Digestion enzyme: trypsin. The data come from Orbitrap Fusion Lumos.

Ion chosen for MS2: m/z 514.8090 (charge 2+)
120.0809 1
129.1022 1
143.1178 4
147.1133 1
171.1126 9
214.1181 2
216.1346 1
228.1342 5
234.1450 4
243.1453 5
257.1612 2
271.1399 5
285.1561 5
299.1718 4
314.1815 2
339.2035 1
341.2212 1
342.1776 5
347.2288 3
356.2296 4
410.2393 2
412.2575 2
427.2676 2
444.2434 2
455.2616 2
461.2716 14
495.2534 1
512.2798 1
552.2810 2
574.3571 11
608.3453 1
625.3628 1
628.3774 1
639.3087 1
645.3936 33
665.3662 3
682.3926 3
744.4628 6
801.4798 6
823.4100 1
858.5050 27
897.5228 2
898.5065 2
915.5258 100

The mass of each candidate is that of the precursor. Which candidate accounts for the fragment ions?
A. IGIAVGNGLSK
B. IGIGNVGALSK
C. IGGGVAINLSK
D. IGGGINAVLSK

Option C, IGGGVAINLSK. b and y ion matches: 8 for A, 10 for B, 15 for C and 12 for D.

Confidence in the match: high, 99%
Peaks accounted for:
- y1, 147.11
- y2, 234.15
- y3, 347.23
- y4, 461.27
- y5, 574.36
- y6, 645.39
- y7, 744.46
- y8, 801.48
- y9, 858.51
- y10, 915.53
- b2, 171.11
- b3, 228.13
- b4, 285.16
- b6, 455.26
- b8, 682.39
- y1-H2O, 129.10
- y2-H2O, 216.13
- y4-NH3, 444.24
- y10-H2O, 897.52
- y10-NH3, 898.51
- b8-NH3, 665.37
- a2, 143.12
- a4, 257.16
- a6, 427.27
- int. GGV, 214.12
- int. GGGV, 271.14
- int. AIN, 299.17
- int. INL, 341.22
- int. AINL, 412.26